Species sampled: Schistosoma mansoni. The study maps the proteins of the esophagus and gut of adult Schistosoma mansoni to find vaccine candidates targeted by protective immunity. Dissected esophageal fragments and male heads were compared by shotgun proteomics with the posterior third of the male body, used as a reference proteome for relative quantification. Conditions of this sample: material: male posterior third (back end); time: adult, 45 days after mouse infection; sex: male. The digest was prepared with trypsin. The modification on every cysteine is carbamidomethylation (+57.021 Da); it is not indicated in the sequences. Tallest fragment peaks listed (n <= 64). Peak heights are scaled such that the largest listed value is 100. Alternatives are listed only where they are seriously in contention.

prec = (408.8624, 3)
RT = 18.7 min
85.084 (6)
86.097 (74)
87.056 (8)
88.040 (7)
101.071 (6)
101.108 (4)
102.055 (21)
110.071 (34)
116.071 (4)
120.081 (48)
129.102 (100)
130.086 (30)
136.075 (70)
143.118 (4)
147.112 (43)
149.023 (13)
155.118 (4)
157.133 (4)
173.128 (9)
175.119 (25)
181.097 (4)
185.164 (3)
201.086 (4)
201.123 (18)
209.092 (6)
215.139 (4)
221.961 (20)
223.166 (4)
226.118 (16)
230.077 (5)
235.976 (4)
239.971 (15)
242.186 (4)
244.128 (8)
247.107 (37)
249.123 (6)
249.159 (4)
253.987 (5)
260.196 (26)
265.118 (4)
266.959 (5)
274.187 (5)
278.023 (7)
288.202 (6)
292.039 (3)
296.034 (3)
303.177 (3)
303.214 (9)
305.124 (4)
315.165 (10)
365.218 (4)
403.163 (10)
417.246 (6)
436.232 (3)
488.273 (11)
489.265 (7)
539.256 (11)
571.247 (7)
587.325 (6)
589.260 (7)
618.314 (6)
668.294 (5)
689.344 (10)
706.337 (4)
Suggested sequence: EYDKAENDLK
Estimated probability: 0.99
Modifications: none; Formula: C52H81N13O21; Calculated monoisotopic mass: 1223.5670 Da; Precursor error: -1.3 ppm; Explained intensity: 50%; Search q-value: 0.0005
What each peak is: {"86.097": "imm L/I", "87.056": "imm N", "88.040": "imm D", "101.108": "imm K", "102.055": "a(1)+", "129.102": "y(1)-H2O+", "130.086": "y(1)-NH3+", "136.075": "imm Y", "147.112": "y(1)+", "242.186": "y(2)-H2O+", "260.196": "y(2)+", "265.118": "a(2)+", "315.165": "internal DKA", "489.265": "y(4)+", "589.260": "b(5)-H2O+", "618.314": "y(5)+", "689.344": "y(6)+"}